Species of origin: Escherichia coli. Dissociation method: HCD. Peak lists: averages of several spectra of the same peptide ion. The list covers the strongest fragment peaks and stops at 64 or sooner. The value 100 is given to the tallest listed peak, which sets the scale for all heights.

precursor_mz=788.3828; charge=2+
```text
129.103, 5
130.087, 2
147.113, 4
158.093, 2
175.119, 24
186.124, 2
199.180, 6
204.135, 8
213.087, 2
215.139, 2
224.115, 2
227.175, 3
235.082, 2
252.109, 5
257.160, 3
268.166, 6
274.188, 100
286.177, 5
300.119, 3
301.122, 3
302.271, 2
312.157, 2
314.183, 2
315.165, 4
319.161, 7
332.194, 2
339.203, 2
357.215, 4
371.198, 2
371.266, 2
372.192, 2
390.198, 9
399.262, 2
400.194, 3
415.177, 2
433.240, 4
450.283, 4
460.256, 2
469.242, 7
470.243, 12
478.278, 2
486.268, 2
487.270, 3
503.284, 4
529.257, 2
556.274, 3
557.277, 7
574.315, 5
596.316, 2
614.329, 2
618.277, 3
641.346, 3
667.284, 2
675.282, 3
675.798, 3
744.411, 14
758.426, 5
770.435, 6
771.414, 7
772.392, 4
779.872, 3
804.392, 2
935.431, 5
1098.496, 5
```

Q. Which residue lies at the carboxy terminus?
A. Lysine, K.

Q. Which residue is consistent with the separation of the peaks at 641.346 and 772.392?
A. The gap is 131.046, which matches methionine (M), residue mass 131.040.

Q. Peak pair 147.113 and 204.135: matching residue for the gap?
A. That is a gap of 57.022, so it matches glycine (G) (residue mass 57.021).

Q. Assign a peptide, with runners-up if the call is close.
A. LINHYMNQETQGK (confidence 99%)

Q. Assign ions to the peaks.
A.
- 129.103: y1-18
- 130.087: y1-17
- 147.113: y1
- 186.124: y2-18
- 199.180: a2
- 204.135: y2
- 227.175: b2
- 314.183: y3-18
- 315.165: y3-17
- 332.194: y3
- 433.240: y4
- 450.283: a4
- 478.278: b4
- 618.277: y10(2+)
- 641.346: b5
- 772.392: b6
- 779.872: p-17(2+)
- 804.392: y7
- 935.431: y8
- 1098.496: y9

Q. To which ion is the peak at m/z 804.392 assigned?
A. At m/z 804.392 the ion is y7, which denotes the last 7 residues (NQETQGK), charge 1+.

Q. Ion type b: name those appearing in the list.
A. b2, b4, b5 and b6.